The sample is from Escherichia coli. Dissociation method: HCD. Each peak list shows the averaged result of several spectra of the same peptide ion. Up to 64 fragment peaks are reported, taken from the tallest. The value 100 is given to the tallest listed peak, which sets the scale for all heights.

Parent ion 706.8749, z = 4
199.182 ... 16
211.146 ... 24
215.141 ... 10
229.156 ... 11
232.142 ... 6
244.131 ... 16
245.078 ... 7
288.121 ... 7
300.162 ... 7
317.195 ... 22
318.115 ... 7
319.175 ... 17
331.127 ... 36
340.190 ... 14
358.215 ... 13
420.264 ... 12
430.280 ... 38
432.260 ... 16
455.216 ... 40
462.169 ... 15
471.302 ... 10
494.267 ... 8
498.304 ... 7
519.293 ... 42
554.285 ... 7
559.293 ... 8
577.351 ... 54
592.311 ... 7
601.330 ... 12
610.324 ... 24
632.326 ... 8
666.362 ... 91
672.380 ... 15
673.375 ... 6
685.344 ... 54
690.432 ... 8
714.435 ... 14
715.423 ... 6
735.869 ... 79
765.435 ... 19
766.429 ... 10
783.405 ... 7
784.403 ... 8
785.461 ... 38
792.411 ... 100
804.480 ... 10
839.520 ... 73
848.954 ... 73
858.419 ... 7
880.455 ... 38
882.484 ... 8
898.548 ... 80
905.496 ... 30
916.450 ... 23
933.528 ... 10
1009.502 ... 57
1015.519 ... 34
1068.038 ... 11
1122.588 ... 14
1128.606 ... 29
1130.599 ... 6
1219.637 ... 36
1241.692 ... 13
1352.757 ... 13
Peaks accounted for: [(317.195, "y3 +AAR"), (430.280, "y4 +L"), (577.351, "y5 +F"), (690.432, "y6 +L"), (804.480, "y7 +N"), (592.311, "y10^2+ +LDE[Cation:Na]"), (685.344, "y12^2+ +GE"), (735.869, "y13^2+ +T"), (792.411, "y14^2+ +I"), (848.954, "y15^2+ +I"), (905.496, "y16^2+ +L"), (559.293, "b5"), (672.380, "b6 +L"), (916.450, "b8 +ED"), (1015.519, "b9 +V"), (1128.606, "b10 +L"), (1241.692, "b11 +I"), (1068.038, "b19^2+"), (340.190, "b3-NH3"), (783.405, "b7-H2O"), (784.403, "b7-NH3"), (215.141, "internal IT"), (244.131, "internal KD"), (245.078, "internal ED"), (288.121, "internal TGE"), (300.162, "internal GEL"), (318.115, "internal DMA"), (673.375, "b6 iso1")]
ID: LKDMALEDVLIITGELDENLFLAAR, carrying a sodium ion in place of a proton (+21.982 Da) at an undetermined site 99%
From protein: Large ribosomal subunit protein uL4 (rplD, P60723)